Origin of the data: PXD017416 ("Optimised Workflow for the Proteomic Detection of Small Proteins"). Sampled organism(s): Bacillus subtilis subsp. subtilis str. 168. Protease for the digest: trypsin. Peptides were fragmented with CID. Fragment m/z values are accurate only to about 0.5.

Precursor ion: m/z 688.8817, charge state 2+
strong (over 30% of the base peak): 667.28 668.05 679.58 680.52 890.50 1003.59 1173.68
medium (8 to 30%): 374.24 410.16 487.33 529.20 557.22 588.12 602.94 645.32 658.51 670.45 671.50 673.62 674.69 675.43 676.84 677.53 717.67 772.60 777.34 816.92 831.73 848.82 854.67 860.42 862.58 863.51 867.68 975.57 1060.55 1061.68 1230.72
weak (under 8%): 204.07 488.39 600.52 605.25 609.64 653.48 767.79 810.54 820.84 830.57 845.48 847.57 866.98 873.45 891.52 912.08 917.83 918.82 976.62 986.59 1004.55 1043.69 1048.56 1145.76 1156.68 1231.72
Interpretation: [Carbamyl]-ERFETAILGLGK
ID confidence: 0.75
Measured neutral mass: 1375.749 Da
Peak assignments: 204.07 -> y2, 374.24 -> y4, 487.33 -> y5, 488.39 -> y5 M+1, 600.52 -> y6, 602.94 -> y11 2+, 605.25 -> b4, 653.48 -> y7-H2O, 671.50 -> y7, 679.58 -> precursor-H2O 2+, 772.60 -> y8, 777.34 -> b6, 873.45 -> b7-NH3, 890.50 -> b7, 891.52 -> b7 M+1, 975.57 -> a8, 986.59 -> b8-NH3, 1003.59 -> b8, 1004.55 -> b8 M+1, 1043.69 -> b9-NH3, 1048.56 -> y10, 1060.55 -> b9, 1061.68 -> b9 M+1, 1145.76 -> a10, 1156.68 -> b10-NH3, 1173.68 -> b10, 1230.72 -> b11, 1231.72 -> b11 M+1